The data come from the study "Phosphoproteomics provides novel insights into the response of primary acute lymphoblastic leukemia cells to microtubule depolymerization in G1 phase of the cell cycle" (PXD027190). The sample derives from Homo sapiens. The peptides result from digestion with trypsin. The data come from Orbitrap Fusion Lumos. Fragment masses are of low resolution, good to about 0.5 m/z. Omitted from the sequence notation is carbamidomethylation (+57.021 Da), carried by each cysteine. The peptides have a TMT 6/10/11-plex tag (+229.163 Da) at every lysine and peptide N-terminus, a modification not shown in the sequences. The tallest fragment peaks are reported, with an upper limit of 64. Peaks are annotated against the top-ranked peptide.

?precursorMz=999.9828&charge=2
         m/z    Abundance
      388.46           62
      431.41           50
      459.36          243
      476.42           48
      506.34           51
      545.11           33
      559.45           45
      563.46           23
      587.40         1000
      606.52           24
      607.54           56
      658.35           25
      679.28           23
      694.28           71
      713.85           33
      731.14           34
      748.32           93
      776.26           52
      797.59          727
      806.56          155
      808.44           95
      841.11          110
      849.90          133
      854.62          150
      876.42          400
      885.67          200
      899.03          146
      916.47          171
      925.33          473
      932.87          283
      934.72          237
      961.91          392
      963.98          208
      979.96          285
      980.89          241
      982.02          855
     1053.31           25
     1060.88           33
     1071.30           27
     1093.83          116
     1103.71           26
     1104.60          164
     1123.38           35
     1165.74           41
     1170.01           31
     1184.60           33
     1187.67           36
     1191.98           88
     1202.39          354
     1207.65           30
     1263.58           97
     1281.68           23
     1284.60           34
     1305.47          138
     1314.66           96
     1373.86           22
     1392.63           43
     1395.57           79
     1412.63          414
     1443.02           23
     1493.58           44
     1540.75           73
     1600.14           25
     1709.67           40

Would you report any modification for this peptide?
Yes, the peptide is modified: phosphorylation on S9.

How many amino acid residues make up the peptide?
18 residues.

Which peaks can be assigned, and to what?
y5: 506.34
y6: 607.54
y7: 694.28
y8: 808.44
y12: 1202.39
y14: 1412.63
y15: 1540.75
b2: 388.46
b3: 459.36
b4: 587.40
b6: 797.59
b7: 854.62
b11: 1305.47
b12: 1392.63
b13: 1493.58
b15: 1709.67
y12-H3PO4: 1104.60
y12-H2O: 1184.60
y14-H3PO4: 1314.66
b10-H3PO4: 1093.83
b11-H3PO4: 1207.65
a3: 431.41
a4: 559.45

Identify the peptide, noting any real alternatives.
SAAQPIGGS[+79.9663]LNSTTDSAL - 0.99

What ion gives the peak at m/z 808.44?
m/z 808.44 is labelled y8, which refers to the last 8 residues (NSTTDSAL), charge 1+.